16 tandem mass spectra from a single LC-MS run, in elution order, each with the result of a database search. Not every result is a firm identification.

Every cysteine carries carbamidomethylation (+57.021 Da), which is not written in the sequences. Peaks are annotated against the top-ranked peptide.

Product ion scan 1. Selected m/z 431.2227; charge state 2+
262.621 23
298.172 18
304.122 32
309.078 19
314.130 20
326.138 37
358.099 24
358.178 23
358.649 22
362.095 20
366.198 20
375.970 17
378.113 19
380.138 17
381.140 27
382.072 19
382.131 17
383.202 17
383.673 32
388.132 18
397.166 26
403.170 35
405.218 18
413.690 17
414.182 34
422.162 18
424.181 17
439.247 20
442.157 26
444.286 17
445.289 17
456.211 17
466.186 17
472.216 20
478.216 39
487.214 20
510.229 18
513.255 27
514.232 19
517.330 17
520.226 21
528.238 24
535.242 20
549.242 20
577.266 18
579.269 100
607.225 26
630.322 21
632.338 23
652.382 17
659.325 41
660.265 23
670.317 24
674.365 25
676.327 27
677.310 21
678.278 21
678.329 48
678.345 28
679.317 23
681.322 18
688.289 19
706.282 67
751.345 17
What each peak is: none
Possible identities: unassigned

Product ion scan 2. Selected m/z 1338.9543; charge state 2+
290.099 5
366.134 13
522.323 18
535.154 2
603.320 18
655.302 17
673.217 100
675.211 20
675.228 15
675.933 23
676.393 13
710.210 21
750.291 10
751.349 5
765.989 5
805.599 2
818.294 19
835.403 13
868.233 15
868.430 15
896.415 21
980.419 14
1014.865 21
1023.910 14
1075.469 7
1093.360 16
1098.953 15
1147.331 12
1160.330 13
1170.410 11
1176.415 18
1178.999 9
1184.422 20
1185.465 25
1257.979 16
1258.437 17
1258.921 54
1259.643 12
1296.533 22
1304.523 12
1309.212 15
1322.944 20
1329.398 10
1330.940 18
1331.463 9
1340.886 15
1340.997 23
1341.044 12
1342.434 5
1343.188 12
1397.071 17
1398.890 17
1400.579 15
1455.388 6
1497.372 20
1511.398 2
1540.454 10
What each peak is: none
Possible identities: no confident match

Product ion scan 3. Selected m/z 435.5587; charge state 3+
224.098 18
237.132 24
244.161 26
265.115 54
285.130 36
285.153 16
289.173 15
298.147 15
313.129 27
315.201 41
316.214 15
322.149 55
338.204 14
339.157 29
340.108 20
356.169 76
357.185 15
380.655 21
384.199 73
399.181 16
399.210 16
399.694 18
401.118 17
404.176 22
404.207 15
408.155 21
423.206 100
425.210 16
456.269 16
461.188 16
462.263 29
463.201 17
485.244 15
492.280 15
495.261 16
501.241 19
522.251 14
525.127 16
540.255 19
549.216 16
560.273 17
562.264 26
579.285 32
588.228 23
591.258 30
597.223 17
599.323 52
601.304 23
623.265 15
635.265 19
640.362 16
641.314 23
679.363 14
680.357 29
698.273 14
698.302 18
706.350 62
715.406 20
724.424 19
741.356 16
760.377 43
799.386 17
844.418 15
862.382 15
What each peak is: none
Possible identities: none found

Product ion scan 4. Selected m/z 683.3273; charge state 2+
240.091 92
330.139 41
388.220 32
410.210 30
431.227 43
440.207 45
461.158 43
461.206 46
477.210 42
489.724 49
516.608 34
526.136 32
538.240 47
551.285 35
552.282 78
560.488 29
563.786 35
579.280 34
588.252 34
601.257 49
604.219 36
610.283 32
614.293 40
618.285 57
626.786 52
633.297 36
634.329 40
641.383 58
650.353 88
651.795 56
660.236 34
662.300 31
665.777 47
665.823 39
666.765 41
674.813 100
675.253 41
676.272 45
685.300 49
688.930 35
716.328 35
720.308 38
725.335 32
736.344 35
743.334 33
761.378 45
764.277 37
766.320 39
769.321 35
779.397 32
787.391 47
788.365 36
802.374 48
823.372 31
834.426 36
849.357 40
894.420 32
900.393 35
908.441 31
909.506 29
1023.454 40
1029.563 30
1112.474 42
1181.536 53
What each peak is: 388.22 y4, 551.29 y5, 650.35 y6, 779.40 y7, 908.44 y8, 1023.45 y9, 1181.54 y11, 626.79 y12++, 761.38 y7-H2O, 618.29 y12-NH3++, 440.21 b5-H2O, 674.81 precursor-NH3++
Possible identities:
- LAASDEEVYAAAR (confidence 98%)
Molecular formula: C58H92N16O22
Theoretical neutral mass: 1364.6572 Da
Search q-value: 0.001

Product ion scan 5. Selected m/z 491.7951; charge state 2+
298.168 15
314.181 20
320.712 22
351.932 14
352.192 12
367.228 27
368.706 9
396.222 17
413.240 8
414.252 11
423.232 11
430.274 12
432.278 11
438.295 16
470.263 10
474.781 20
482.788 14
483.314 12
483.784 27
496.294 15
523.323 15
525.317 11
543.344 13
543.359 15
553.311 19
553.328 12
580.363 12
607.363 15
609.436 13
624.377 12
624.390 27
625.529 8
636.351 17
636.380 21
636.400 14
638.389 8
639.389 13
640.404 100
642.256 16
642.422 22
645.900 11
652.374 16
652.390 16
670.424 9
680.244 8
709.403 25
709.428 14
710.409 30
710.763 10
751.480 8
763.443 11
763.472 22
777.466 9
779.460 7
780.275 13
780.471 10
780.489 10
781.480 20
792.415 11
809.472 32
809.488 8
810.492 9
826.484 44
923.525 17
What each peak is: 430.27 y4, 543.36 y5, 640.40 y6, 320.71 y6++, 826.48 y7, 553.33 b4, 652.39 b5, 709.40 b6, 314.18 y3-NH3, 809.47 y7-NH3, 396.22 b7-NH3++, 624.39 a5, 482.79 precursor-H2O++
Possible identities:
- RWPIVGVR (confidence 90%)
Molecular formula: C46H75N15O9
Theoretical neutral mass: 981.5872 Da
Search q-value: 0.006

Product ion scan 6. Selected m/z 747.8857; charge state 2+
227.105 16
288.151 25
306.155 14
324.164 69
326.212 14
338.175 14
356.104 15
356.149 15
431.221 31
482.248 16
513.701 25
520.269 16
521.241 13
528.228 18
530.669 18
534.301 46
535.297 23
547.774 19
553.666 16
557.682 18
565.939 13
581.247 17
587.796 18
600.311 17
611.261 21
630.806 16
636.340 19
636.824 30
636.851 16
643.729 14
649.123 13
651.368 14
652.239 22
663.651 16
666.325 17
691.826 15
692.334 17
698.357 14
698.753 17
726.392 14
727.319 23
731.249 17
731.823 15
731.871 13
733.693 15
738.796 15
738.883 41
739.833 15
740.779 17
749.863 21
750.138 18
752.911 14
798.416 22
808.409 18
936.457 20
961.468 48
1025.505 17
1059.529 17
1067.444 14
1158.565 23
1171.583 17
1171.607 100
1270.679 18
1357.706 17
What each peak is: 521.24 y5, 961.47 y9, 1171.61 y11, 1270.68 y12, 1357.71 y13, 324.16 b3, 534.30 b5, 431.22 b8++, 306.16 b3-H2O, 738.88 precursor-H2O++, 288.15 internal LSS, 651.37 internal PLPTEL
Possible identities:
- HSVPLPTELSSEAK (confidence 85%)
- anything else (confidence 15%)
Molecular formula: C65H107N17O23
Theoretical neutral mass: 1493.7726 Da
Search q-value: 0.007

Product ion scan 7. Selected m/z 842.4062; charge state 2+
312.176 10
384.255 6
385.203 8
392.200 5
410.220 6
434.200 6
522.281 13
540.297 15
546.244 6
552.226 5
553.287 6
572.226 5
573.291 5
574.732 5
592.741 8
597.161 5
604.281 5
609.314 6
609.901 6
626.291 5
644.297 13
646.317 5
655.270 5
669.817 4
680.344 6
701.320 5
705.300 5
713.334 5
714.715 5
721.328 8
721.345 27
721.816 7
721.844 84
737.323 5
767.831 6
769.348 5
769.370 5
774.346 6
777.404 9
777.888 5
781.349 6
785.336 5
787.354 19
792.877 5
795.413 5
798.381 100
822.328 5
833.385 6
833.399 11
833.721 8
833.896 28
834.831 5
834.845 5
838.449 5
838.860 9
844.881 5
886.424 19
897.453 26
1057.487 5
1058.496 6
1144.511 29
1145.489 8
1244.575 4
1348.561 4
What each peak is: none
Possible identities: no confident match

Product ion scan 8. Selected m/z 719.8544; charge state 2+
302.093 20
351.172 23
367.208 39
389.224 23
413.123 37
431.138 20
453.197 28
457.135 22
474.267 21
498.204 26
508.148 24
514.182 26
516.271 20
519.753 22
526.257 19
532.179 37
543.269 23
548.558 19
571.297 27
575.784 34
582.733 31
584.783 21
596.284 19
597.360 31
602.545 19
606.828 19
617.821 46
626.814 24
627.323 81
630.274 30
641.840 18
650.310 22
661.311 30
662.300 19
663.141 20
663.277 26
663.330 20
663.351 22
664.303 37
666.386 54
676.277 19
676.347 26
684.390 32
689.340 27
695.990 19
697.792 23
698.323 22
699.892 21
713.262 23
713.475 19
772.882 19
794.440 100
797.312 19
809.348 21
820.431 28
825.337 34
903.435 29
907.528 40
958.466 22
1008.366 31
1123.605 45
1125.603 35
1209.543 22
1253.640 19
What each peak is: none
Possible identities: no reliable match

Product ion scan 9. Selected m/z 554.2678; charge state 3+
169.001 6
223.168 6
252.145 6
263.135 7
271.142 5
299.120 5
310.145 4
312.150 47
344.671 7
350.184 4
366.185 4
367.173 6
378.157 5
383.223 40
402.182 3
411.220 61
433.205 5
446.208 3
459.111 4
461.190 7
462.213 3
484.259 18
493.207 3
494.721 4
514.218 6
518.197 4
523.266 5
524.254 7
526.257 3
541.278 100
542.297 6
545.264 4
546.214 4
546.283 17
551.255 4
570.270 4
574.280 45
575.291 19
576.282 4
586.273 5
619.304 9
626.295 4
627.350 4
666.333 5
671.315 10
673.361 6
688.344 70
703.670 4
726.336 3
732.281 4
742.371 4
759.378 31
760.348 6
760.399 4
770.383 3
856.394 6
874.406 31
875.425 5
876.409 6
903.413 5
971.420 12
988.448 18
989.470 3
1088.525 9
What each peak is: none
Possible identities: no confident match

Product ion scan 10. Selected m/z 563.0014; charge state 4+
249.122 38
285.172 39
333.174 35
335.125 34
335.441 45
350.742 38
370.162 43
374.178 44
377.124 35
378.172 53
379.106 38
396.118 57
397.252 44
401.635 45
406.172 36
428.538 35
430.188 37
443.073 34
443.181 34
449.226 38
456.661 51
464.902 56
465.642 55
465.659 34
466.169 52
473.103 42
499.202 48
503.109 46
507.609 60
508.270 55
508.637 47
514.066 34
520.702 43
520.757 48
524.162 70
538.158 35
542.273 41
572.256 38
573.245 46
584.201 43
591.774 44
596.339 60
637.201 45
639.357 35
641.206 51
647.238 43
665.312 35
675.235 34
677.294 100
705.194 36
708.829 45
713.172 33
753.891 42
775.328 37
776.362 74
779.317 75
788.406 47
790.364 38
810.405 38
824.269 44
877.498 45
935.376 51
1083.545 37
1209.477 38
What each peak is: none
Possible identities: none found

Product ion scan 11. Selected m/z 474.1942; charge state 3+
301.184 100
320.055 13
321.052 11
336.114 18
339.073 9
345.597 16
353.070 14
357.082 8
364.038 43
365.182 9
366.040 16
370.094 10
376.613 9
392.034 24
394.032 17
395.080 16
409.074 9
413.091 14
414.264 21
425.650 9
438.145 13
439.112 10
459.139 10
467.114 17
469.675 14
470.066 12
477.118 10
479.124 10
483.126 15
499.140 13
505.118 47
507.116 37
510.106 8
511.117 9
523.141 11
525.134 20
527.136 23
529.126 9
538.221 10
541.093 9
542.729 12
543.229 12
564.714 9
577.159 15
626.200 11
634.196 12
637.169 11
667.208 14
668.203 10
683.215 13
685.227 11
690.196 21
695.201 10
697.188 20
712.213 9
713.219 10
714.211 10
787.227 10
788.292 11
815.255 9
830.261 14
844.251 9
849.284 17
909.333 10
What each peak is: none
Possible identities: unassigned

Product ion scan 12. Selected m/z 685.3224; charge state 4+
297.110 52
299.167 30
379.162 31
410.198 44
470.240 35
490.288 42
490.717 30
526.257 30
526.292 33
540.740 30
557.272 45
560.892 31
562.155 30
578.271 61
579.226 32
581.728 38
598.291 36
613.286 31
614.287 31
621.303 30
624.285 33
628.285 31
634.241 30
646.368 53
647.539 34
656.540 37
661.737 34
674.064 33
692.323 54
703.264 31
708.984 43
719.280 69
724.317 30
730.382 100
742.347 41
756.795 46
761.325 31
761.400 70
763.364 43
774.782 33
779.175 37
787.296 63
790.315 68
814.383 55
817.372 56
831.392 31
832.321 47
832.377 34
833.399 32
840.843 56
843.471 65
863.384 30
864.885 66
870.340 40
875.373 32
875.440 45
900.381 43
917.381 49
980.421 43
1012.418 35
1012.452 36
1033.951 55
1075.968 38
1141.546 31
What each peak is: none
Possible identities: no confident match

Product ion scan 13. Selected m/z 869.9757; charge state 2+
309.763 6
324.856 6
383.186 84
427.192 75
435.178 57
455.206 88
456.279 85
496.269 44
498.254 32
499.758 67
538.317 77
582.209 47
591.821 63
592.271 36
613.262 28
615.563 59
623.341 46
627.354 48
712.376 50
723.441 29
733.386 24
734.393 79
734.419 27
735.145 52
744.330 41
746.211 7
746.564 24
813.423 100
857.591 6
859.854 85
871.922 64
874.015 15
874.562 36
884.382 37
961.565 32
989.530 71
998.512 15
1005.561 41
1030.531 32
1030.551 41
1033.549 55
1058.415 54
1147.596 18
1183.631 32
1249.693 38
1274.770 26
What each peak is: none
Possible identities: no peptide assigned

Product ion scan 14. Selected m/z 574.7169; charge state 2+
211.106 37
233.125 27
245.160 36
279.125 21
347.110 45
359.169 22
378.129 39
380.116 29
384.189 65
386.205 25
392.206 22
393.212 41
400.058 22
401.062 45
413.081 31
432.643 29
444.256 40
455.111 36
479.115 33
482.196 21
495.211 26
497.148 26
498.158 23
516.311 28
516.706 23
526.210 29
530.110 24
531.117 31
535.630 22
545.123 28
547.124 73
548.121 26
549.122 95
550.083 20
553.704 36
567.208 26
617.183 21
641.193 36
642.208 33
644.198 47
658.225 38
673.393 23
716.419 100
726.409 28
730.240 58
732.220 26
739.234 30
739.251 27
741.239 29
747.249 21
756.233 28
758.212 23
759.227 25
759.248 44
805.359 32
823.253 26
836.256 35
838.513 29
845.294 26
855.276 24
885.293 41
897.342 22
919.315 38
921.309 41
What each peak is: none
Possible identities: unknown

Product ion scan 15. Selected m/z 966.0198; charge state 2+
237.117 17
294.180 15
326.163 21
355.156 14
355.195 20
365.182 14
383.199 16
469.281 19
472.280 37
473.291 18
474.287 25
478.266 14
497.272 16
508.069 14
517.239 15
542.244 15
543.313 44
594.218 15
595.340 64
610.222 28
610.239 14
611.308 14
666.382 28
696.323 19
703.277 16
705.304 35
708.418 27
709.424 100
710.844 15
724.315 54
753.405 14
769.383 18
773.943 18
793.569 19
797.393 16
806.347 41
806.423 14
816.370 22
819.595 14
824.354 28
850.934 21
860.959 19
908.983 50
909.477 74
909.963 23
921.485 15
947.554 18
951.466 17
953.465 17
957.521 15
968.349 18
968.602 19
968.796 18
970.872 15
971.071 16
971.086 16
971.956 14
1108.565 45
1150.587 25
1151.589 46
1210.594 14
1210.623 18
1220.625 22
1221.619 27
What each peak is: none
Possible identities: unknown

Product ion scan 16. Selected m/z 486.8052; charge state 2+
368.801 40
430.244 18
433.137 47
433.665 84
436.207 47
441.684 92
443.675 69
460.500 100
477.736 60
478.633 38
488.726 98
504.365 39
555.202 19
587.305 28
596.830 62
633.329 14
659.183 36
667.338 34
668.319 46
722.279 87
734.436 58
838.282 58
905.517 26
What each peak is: 430.24 b4
Possible identities:
- MKIGIVRR (confidence 50%)
- anything else (confidence 50%)

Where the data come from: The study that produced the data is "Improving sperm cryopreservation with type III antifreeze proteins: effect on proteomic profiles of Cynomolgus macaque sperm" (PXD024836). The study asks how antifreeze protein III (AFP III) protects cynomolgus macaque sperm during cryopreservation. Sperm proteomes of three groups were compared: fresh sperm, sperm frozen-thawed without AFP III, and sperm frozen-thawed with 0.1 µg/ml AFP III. Experimental condition: organism: Macaca fascicularis; material: sperm. Digestion: trypsin. Note that the instrument was timsTOF Pro.